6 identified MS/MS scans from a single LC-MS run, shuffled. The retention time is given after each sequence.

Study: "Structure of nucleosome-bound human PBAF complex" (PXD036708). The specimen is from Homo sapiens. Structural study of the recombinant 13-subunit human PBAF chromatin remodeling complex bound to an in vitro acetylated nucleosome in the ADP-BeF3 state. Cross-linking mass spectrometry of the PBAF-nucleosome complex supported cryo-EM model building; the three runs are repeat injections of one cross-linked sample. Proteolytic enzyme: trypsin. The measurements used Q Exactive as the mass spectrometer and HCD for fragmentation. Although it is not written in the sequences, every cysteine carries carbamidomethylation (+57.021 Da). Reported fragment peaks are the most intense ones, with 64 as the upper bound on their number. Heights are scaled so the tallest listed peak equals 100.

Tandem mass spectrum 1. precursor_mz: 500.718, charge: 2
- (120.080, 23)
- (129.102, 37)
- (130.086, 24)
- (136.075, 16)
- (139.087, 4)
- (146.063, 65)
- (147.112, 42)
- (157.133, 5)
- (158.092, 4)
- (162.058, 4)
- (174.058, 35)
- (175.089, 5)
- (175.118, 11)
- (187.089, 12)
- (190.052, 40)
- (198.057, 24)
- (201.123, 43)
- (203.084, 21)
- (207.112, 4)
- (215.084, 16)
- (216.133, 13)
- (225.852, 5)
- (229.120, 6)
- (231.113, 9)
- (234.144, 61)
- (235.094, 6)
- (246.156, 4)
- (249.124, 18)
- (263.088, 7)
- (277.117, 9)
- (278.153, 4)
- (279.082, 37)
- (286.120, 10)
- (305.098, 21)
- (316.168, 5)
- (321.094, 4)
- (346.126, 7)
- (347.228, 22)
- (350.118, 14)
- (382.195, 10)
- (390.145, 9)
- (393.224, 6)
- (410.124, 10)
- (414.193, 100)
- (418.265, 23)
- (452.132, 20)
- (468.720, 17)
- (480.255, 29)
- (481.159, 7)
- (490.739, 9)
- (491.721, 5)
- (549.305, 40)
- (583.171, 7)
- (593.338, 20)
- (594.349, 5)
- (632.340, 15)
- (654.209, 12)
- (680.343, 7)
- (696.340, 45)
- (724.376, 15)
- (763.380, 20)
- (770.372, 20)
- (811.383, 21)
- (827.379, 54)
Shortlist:
1. (+42.01)-MMM(+15.99)MALSK 85%
2. (+42.01)-M(+15.99)MMMALSK 10%
Same sequence; the site is what is uncertain.
Interpreted peaks under the best match: 147.112 is y(1) +K, 234.144 is y(2) +S, 347.228 is y(3) +L, 418.265 is y(4) +A, 549.305 is y(5) +M, 696.340 is y(6) +M(+15.99), 827.379 is y(7) +M, 414.193 is y(7)++, 174.058 is b(1) +(+42.01)-M, 305.098 is b(2) +M, 452.132 is b(3) +M(+15.99), 583.171 is b(4) +M, 654.209 is b(5) +A, 129.102 is y(1)-H2O, 130.086 is y(1)-NH3, 216.133 is y(2)-H2O, 201.123 is y(4)-NH3++, 632.340 is y(6)-CH4SO, 763.380 is y(7)-CH4SO, 382.195 is y(7)-CH4SO++, 146.063 is a(1), 468.720 is parent-CH4SO++, 175.089 is internal MA-CO, 203.084 is internal MA, 279.082 is internal MM(+15.99), 316.168 is internal MAL, 350.118 is internal M(+15.99)MA, 410.124 is internal MM(+15.99)M, 481.159 is internal MM(+15.99)MA
Probably mixed in: EFMLSFAR (2+, m/z 500.75): 175.118 is y(1), 246.156 is y(2), 277.117 is b(2), 393.224 is y(3), 480.255 is y(4), 593.338 is y(5), 724.376 is y(6)
Elution time: 80.8 minutes

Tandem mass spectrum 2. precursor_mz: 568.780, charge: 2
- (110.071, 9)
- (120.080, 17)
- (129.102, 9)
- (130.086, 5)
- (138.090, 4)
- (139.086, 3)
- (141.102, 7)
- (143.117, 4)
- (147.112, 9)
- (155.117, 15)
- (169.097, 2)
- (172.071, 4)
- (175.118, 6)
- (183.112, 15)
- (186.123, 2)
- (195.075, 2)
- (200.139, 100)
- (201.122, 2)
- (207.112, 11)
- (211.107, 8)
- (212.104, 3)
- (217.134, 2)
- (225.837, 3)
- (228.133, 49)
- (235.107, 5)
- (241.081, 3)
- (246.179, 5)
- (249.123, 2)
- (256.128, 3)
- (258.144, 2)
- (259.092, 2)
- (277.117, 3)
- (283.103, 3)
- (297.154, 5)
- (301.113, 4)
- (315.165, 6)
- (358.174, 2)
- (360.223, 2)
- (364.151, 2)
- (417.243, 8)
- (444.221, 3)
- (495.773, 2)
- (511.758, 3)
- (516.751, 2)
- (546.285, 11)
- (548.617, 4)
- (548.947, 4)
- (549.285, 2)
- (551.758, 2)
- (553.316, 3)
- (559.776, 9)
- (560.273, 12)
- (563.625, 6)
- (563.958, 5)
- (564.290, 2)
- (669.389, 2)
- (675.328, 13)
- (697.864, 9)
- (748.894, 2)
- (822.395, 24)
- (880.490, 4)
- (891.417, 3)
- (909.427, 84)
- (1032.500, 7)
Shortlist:
1. NLSFEEGNVK 99%
Interpreted peaks: 147.112 is y(1) +K, 246.179 is y(2) +V, 360.223 is y(3) +N, 417.243 is y(4) +G, 546.285 is y(5) +E, 675.328 is y(6) +E, 822.395 is y(7) +F, 909.427 is y(8) +S, 511.758 is y(9)++ +L, 228.133 is b(2) +NL, 315.165 is b(3) +S, 129.102 is y(1)-H2O, 130.086 is y(1)-NH3, 891.417 is y(8)-H2O, 211.107 is b(2)-NH3, 297.154 is b(3)-H2O, 444.221 is b(4)-H2O, 200.139 is a(2), 559.776 is parent-H2O++, 172.071 is internal GN, 183.112 is internal LS-H2O, 201.122 is internal LS, 207.112 is internal SF-CO, 235.107 is internal SF, 241.081 is internal EE-H2O, 249.123 is internal FE-CO, 259.092 is internal EE, 277.117 is internal FE, 283.103 is internal EGN-H2O, 301.113 is internal EGN, 364.151 is internal SFE, 120.080 is imm. F, 560.273 is parent-H2O++ M+1
Elution time: 35.9 minutes

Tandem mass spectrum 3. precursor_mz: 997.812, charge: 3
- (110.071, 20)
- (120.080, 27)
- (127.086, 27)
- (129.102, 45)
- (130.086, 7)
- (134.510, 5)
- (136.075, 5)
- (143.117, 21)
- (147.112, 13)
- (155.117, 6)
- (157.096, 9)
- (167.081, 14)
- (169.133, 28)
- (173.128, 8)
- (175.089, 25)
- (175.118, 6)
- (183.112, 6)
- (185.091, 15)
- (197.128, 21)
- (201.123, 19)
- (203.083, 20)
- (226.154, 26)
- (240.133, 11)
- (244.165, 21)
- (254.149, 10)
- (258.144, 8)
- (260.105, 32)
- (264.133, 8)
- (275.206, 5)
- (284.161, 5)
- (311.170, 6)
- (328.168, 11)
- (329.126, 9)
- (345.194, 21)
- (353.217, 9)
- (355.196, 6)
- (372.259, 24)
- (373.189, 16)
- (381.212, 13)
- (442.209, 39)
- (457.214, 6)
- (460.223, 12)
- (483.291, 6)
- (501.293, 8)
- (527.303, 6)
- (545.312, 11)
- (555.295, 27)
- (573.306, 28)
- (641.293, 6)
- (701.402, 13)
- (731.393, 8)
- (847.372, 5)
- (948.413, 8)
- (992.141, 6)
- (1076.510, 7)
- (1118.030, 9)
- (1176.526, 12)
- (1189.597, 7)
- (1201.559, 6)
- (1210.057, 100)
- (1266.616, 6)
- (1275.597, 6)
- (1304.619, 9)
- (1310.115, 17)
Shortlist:
1. AMGISIPSPVMENNFVDLTEDTEEPKK 99%
Interpreted peaks: 147.112 is y(1) +K, 275.206 is y(2) +K, 372.259 is y(3) +P, 731.393 is y(6) +TEE, 1076.510 is y(9) +TED, 1189.597 is y(10) +L, 1304.619 is y(11) +D, 1118.030 is y(19)++, 1210.057 is y(21)++ +PS, 1266.616 is y(22)++ +I, 1310.115 is y(23)++ +S, 203.083 is b(2) +AM, 260.105 is b(3) +G, 373.189 is b(4) +I, 460.223 is b(5) +S, 573.306 is b(6) +I, 129.102 is y(1)-H2O, 130.086 is y(1)-NH3, 483.291 is y(4)-H2O, 1201.559 is y(21)-NH3++, 442.209 is b(5)-H2O, 555.295 is b(6)-H2O, 175.089 is a(2), 345.194 is a(4), 545.312 is a(6), 992.141 is parent-NH3+++, 157.096 is internal PS-CO, 167.081 is internal PS-H2O, 169.133 is internal PV-CO, 173.128 is internal IS-CO, 183.112 is internal IS-H2O, 185.091 is internal PS, 197.128 is internal PV, 201.123 is internal IS, 226.154 is internal PK, 240.133 is internal GIS-H2O, 258.144 is internal GIS, 284.161 is internal SPV, 328.168 is internal PVM, 355.196 is internal EPK, 381.212 is internal PSPV, 457.214 is internal PVME, 641.293 is internal PSPVME, 120.080 is imm. F
Elution time: 95.2 minutes

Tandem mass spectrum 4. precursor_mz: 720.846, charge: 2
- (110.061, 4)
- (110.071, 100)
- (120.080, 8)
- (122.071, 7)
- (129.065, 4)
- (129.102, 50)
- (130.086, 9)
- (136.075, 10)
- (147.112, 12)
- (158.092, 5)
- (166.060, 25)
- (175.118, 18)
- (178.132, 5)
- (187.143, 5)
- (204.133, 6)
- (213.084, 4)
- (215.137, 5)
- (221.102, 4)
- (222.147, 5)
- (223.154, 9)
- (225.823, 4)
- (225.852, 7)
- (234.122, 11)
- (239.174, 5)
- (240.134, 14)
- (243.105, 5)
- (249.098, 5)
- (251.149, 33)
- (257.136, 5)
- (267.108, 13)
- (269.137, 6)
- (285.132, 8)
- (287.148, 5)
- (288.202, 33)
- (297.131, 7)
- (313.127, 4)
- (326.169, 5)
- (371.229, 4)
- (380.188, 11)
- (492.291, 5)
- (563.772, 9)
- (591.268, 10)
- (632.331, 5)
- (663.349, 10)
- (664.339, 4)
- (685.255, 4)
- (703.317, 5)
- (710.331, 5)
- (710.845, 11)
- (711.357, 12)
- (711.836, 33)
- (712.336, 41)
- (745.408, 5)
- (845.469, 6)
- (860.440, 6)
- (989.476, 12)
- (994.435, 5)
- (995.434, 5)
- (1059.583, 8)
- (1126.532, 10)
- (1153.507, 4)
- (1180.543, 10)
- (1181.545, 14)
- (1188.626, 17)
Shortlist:
1. QWHEDITQDLR 99%
Interpreted peaks: 175.118 is y(1) +R, 288.202 is y(2) +L, 632.331 is y(5) +TQD, 745.408 is y(6) +I, 860.440 is y(7) +D, 989.476 is y(8) +E, 1126.532 is y(9) +H, 563.772 is y(9)++, 1153.507 is b(9), 158.092 is y(1)-NH3, 297.131 is b(2)-H2O, 287.148 is a(2), 711.836 is parent-H2O++, 712.336 is parent-NH3++, 110.071 is imm. H
Elution time: 40.4 minutes

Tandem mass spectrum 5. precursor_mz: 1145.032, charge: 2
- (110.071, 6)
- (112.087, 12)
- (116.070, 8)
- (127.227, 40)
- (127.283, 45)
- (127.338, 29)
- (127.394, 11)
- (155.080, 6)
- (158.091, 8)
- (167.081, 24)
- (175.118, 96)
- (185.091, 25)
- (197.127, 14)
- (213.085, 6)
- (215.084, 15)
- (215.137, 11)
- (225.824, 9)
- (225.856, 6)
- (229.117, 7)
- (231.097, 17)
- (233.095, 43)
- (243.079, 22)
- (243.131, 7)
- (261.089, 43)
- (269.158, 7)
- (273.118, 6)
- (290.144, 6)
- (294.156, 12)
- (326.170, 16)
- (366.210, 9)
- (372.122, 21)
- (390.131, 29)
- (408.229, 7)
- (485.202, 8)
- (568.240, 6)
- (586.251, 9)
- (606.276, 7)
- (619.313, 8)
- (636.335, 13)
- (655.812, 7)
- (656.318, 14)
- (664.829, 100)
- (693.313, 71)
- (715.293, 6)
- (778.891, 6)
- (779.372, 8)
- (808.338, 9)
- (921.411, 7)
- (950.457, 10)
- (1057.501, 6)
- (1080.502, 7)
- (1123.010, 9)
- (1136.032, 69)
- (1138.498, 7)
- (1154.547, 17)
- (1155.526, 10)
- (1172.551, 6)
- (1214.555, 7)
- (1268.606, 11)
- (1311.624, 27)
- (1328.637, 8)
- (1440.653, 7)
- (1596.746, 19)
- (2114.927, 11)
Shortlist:
1. EMEITEVEPPGRLDSSTQDR 99%
Interpreted peaks: 175.118 is y(1) +R, 290.144 is y(2) +D, 606.276 is y(5) +STQ, 693.313 is y(6) +S, 808.338 is y(7) +D, 921.411 is y(8) +L, 1328.637 is y(12), 664.829 is y(12)++, 778.891 is y(14)++ +VE, 950.457 is y(17)++ +ITE, 1080.502 is y(19)++ +ME, 261.089 is b(2) +EM, 390.131 is b(3) +E, 1155.526 is b(10), 1596.746 is b(14), 2114.927 is b(19), 158.091 is y(1)-NH3, 273.118 is y(2)-NH3, 1214.555 is y(11)-NH3, 1311.624 is y(12)-NH3, 655.812 is y(12)-H2O++, 656.318 is y(12)-NH3++, 1440.653 is y(13)-NH3, 243.079 is b(2)-H2O, 372.122 is b(3)-H2O, 485.202 is b(4)-H2O, 586.251 is b(5)-H2O, 715.293 is b(6)-H2O, 233.095 is a(2), 1136.032 is parent-H2O++, 155.080 is internal PG, 197.127 is internal IT-H2O, 213.085 is internal TE-H2O, 215.137 is internal IT, 229.117 is internal EV, 231.097 is internal TE, 243.131 is internal EI, 326.170 is internal VEP, 408.229 is internal PPGR, 112.087 is imm. R-NH3
Elution time: 55.1 minutes

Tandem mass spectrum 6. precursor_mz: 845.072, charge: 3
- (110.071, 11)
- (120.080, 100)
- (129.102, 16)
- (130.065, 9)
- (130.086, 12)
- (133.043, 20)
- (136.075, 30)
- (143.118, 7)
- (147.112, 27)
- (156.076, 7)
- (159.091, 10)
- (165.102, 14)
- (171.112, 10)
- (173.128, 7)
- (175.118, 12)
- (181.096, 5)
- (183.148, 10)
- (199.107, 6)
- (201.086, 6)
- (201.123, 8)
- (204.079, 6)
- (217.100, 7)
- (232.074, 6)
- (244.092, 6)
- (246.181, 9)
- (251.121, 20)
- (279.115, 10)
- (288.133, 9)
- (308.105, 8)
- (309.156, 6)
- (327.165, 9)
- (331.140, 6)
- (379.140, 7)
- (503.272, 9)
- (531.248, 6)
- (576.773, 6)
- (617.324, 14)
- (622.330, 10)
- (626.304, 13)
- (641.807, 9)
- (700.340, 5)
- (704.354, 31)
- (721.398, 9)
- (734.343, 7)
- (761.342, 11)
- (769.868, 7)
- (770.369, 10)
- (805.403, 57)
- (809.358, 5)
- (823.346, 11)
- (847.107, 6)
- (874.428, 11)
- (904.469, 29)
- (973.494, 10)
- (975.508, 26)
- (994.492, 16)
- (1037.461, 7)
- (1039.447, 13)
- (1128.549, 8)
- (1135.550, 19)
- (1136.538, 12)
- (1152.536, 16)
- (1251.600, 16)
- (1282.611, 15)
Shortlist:
1. MFPTQGFTEIVFCAVTSNEQVK 99%
Interpreted peaks: 147.112 is y(1) +K, 246.181 is y(2) +V, 617.324 is y(5) +NEQ, 704.354 is y(6) +S, 805.403 is y(7) +T, 904.469 is y(8) +V, 975.508 is y(9) +A, 1282.611 is y(11) +FC, 641.807 is y(11)++, 279.115 is b(2) +MF, 809.358 is b(7), 1039.447 is b(9) +TE, 1152.536 is b(10) +I, 1251.600 is b(11) +V, 129.102 is y(1)-H2O, 130.086 is y(1)-NH3, 251.121 is a(2), 143.118 is internal AV-CO, 171.112 is internal AV, 173.128 is internal VT-CO, 181.096 is internal PT-H2O, 199.107 is internal PT, 201.123 is internal VT, 204.079 is internal CA-CO, 232.074 is internal CA, 244.092 is internal NE, 308.105 is internal FC, 309.156 is internal PTQ-H2O, 327.165 is internal PTQ, 331.140 is internal CAV, 379.140 is internal FCA, 120.080 is imm. F, 133.043 is imm. C(cam)
Elution time: 116.9 minutes